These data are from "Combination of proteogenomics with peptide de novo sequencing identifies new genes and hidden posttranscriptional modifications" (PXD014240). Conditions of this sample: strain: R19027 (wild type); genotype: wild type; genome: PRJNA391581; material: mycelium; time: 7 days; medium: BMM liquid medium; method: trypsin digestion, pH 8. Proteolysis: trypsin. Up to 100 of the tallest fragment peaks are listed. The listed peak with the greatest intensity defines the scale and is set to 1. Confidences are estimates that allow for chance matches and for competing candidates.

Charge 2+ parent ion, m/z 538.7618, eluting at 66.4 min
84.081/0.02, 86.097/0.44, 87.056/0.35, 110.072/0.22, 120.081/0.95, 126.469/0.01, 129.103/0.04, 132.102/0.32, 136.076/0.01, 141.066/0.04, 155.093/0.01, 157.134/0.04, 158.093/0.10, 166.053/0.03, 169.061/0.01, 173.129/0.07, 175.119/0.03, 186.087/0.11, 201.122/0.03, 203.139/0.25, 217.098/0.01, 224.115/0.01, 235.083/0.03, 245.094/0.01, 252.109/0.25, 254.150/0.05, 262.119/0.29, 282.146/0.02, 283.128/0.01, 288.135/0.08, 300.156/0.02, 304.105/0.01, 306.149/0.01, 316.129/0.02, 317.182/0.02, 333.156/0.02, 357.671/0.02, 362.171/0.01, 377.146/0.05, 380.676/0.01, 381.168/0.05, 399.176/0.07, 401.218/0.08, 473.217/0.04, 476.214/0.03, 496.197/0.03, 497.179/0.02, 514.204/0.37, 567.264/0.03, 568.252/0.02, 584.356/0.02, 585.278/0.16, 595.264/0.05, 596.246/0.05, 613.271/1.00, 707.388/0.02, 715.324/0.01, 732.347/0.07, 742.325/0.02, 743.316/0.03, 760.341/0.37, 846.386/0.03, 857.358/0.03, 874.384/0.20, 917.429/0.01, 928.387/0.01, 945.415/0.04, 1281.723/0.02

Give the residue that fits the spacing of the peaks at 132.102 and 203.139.
Gap 71.037: alanine (A), residue mass 71.037.

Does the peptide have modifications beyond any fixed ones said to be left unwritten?
None to report.

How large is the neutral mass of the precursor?
Neutral mass: 1075.509 Da; formula: (m/z − 1.00728) × 2.

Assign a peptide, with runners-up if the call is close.
HNFDVFNAL (0.99)

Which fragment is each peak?
  86.097 L/I immonium
  87.056 N immonium
  110.072 H immonium
  120.081 F immonium
  132.102 y1
  158.093 int NA-CO
  186.087 int NA
  203.139 y2
  224.115 a2
  235.083 b2-NH3
  252.109 b2
  262.119 int NF
  300.156 y3-NH3
  317.182 y3
  333.156 int FNA
  362.171 int FDV
  377.146 int NFD
  380.676 b6++
  381.168 b3-H2O
  399.176 b3
  473.217 b8++
  476.214 int NFDV
  496.197 b4-H2O
  497.179 b4-NH3
  514.204 b4
  585.278 a5
  595.264 b5-H2O
  596.246 b5-NH3
  613.271 b5
  732.347 a6
  742.325 b6-H2O
  743.316 b6-NH3
  760.341 b6
  846.386 a7
  857.358 b7-NH3
  874.384 b7
  917.429 a8
  928.387 b8-NH3
  945.415 b8

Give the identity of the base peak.
m/z 613.271 is identified as b5, representing the first 5 residues (HNFDV), charge 1+.

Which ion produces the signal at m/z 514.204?
The ion b4 accounts for m/z 514.204: the first 4 residues (HNFD), charge 1+.

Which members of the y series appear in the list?
y1, y2 and y3.

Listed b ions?
b2, b3, b4, b5, b6, b7 and b8.